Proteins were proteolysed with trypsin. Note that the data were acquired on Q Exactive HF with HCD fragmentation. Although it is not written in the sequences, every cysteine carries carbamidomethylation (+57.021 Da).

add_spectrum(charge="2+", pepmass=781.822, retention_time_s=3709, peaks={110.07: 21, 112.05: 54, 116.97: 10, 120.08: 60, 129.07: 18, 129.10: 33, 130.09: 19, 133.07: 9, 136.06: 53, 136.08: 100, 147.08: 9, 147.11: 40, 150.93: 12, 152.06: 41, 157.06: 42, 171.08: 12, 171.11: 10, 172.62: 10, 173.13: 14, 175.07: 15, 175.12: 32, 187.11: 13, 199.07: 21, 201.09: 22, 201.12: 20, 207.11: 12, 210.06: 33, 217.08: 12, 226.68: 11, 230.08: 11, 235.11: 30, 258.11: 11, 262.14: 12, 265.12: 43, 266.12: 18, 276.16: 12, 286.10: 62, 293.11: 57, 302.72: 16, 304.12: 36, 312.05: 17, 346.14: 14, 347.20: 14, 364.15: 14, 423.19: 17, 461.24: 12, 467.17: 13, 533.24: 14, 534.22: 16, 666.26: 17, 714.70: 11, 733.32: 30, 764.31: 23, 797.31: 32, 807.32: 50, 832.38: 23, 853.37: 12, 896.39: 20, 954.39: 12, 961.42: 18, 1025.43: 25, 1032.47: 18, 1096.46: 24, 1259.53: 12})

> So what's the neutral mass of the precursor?
1561.629 Da, the result of (m/z minus 1.00728) times 2.

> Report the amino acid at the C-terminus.
K (lysine).

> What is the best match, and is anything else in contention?
SSEYAEVMDQM[Oxidation]EK, firm, 98%

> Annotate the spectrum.
129.10 [y1-H2O]; 130.09 [y1-NH3]; 136.08 [immonium Y]; 147.08 [a2]; 147.11 [y1]; 157.06 [b2-H2O]; 175.07 [b2]; 276.16 [y2]; 286.10 [b3-H2O]; 304.12 [b3]; 346.14 [EYA-H2O internal]; 364.15 [EYA internal]; 423.19 [y3]; 467.17 [b4]; 533.24 [y4-H2O]; 534.22 [y4-NH3]; 733.32 [y6-CH4SO]; 797.31 [y6]; 896.39 [y7]; 1025.43 [y8]; 1032.47 [y9-CH4SO]; 1096.46 [y9]; 1259.53 [y10]